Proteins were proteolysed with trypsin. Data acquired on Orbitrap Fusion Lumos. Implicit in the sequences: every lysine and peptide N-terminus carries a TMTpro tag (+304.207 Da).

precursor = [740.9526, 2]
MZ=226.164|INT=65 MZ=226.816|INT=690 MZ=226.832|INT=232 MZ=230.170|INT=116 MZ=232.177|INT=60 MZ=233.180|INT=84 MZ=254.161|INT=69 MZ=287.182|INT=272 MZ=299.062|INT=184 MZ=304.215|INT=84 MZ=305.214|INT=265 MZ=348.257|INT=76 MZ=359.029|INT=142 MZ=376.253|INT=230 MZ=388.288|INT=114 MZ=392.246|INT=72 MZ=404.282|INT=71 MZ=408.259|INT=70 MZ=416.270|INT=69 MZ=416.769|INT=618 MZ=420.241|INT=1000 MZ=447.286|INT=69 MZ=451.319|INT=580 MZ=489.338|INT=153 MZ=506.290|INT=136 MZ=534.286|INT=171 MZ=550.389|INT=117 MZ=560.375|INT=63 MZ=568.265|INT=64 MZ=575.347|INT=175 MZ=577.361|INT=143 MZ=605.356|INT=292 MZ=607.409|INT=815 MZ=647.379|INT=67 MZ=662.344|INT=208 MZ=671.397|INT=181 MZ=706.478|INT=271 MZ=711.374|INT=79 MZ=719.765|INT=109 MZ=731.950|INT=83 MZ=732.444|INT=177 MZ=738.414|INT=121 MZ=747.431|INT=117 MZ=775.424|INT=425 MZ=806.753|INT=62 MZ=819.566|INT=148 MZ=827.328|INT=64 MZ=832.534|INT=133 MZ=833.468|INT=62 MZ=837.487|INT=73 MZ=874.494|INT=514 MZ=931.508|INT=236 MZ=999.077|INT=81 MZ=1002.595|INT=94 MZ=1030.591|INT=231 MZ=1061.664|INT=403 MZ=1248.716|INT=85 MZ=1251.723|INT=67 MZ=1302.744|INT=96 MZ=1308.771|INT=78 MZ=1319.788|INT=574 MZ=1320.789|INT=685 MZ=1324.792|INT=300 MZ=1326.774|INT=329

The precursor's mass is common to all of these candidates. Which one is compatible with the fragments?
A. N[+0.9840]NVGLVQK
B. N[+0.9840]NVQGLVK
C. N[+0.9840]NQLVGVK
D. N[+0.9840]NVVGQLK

Result: C, N[+0.9840]NQLVGVK.

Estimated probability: 99%
Labelled peaks:
y1	451.32
y2	550.39
y3	607.41
y4	706.48
y5	819.57
y7	1061.66
b1	420.24
b2	534.29
b3	662.34
b4	775.42
b5	874.49
b6	931.51
b7	1030.59
a1	392.25
a2	506.29
a4	747.43
a7	1002.60
prec-H2O 2+	731.95
prec-NH3 2+	732.44
tag ion	305.21